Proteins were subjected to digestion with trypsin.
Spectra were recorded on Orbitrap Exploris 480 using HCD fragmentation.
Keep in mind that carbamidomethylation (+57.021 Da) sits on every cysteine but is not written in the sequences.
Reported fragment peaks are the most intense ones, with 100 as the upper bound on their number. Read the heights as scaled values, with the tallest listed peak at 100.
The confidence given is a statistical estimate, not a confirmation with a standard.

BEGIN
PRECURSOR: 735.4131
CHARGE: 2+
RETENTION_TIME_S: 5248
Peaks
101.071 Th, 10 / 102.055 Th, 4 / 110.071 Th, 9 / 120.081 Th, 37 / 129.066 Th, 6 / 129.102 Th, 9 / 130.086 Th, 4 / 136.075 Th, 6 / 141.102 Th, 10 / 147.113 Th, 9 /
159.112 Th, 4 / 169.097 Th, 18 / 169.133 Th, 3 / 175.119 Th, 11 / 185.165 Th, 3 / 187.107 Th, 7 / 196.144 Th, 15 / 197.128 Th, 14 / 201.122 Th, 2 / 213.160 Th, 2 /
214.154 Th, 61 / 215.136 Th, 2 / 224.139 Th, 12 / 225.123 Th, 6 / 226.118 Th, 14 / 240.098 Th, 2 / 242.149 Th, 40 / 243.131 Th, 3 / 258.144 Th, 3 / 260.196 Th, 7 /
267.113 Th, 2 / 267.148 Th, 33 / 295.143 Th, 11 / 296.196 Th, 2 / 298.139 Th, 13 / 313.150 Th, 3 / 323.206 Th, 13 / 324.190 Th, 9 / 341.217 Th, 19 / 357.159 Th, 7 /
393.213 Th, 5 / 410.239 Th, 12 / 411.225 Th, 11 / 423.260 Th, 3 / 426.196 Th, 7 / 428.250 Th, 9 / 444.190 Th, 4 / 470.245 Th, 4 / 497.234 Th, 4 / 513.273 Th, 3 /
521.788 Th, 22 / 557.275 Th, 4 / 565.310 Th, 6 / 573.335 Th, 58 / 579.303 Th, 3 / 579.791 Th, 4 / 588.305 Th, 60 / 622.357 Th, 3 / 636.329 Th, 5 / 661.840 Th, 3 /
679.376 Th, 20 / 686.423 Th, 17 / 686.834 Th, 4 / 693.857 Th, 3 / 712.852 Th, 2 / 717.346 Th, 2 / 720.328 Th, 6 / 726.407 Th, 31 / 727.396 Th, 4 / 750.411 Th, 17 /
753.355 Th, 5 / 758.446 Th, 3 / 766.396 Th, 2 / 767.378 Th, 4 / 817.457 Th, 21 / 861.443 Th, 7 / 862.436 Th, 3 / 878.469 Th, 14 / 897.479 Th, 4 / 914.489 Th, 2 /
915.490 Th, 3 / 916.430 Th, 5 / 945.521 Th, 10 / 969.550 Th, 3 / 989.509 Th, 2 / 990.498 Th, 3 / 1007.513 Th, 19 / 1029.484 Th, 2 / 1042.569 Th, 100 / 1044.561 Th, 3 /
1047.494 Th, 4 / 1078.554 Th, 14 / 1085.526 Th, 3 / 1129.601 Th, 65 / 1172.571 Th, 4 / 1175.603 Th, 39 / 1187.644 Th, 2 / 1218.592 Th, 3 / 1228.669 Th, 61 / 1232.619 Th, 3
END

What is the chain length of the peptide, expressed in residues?
Its length is 13 residues.

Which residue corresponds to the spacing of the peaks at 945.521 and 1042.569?
Gap 97.048: proline (P), residue mass 97.053.

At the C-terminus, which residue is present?
It is arginine (R).

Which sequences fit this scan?
QIVSPQMIPTTVR
Estimated confidence: 99%

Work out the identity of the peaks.
y9 at 1042.569 | y10 at 1129.601 | a2 at 214.154 | y11 at 1228.669 | y5 at 573.335 | b2 at 242.149 | precursor-H2O^2 at 726.407 | y9^2 at 521.788 | y7 at 817.457 | b3 at 341.217 | int VS-H2O at 169.097 | y6 at 686.423 | int PQ at 226.118 | b10-NH3 at 1078.554 | b3-H2O at 323.206 | b2-H2O at 224.139 | b4-H2O at 410.239 | b4-NH3 at 411.225 | y1 at 175.119 | a1 at 101.071 | y8 at 945.521 | b4 at 428.250 | b3-NH3 at 324.190 | int VS at 187.107 | int PQM at 357.159 | b2-NH3 at 225.123 | b6-NH3 at 636.329 | b8 at 897.479 | int PQMI at 470.245 | b7-NH3 at 767.378 | int VS-CO at 159.112 | int SPQM at 444.190 | int IV-CO at 185.165 | y9-NH3^2 at 513.273 | int SPQ at 313.150 | int TV at 201.122 | int IV at 213.160 | b7-H2O at 766.396
Likely also present: FFPAEQAGGAAYLK, charge 2, m/z 735.38; its peaks: y1 at 147.113 | y2 at 260.196 | b2 at 295.143 | y3 at 423.260 | y6 at 622.357 | y7 at 679.376 | y8 at 750.411 | y9 at 878.469 | y10 at 1007.513 | b11 at 1047.494 | y12 at 1175.603